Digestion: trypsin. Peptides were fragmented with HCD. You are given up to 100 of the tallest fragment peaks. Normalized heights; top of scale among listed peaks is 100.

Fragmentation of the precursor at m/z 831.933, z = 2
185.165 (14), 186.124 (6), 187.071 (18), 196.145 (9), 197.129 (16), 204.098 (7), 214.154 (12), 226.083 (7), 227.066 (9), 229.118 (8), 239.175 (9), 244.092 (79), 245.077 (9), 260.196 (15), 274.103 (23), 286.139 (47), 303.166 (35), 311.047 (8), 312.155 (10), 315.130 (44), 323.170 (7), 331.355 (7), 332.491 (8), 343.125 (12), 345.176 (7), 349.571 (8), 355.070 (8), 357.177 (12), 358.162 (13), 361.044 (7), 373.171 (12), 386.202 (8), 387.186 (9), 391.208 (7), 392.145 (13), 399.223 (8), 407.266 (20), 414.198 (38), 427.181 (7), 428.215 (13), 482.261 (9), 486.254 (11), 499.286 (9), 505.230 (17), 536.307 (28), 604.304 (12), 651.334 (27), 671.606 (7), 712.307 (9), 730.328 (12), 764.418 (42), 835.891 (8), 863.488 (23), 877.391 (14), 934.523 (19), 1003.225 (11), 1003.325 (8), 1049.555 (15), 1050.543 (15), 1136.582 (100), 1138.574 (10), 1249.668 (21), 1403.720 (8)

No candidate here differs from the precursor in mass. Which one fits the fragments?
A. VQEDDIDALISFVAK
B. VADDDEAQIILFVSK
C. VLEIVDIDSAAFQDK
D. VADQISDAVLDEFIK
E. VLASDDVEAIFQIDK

Best fit: D

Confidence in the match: 99%
Ion assignments: y2 (260.196), internal-SDA (274.103), b3 (286.139), internal-ADQ (315.130), internal-DQI (357.177), internal-LDE (358.162), internal-SDAV (373.171), a4 (386.202), internal-ISDA (387.186), internal-DEF (392.145), internal-DAVL (399.223), y3 (407.266), b4 (414.198), internal-ADQI (428.215), internal-LDEF (505.230), y4 (536.307), y5 (651.334), b7-NH3 (712.307), y6 (764.418), y7 (863.488), y8 (934.523), y9 (1049.555), y10 (1136.582), y11 (1249.668)